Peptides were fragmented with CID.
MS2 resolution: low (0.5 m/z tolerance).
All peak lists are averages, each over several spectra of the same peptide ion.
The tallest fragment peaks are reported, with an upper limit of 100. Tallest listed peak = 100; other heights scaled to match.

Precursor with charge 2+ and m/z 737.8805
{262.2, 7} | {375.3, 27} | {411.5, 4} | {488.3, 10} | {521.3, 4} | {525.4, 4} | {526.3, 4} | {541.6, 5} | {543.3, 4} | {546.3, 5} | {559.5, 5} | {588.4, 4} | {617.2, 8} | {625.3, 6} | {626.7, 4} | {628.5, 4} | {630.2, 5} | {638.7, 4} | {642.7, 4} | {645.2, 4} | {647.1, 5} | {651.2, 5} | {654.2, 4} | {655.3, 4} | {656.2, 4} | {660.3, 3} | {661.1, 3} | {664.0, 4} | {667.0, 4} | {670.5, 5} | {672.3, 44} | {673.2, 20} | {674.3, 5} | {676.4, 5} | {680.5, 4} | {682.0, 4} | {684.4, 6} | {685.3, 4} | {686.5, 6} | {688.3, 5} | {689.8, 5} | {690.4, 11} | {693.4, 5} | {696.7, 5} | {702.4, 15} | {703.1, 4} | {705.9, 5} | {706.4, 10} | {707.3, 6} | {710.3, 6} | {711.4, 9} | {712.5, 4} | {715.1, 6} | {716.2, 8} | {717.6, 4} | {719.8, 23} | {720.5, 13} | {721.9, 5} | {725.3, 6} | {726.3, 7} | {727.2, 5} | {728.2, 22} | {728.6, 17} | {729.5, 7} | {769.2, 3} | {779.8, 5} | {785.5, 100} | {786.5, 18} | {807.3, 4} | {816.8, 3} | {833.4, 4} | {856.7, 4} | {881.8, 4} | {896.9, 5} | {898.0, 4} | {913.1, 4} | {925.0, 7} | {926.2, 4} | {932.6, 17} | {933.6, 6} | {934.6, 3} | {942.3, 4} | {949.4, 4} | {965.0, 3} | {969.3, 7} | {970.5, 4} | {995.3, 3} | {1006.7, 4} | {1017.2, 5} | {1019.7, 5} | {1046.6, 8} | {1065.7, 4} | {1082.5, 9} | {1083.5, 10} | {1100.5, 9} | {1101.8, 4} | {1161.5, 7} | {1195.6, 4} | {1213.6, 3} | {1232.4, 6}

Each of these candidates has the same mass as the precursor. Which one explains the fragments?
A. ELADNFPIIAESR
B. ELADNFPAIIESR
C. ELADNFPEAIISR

Answer: C (ELADNFPEAIISR).

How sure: high
Marked peaks:
262.2,y(2)
375.3,y(3)
488.3,y(4)
559.5,y(5)
785.5,y(7)
932.6,y(8)
1046.6,y(9)
617.2,y(11)^2+
543.3,b(5)
690.4,b(6)
1100.5,b(10)
1213.6,b(11)
670.5,y(6)-H2O
526.3,b(5)-NH3
672.3,b(6)-H2O
1082.5,b(10)-H2O
1083.5,b(10)-NH3
1195.6,b(11)-H2O
673.2,b(6)-H2O M+1
786.5,y(7) M+1
933.6,y(8) M+1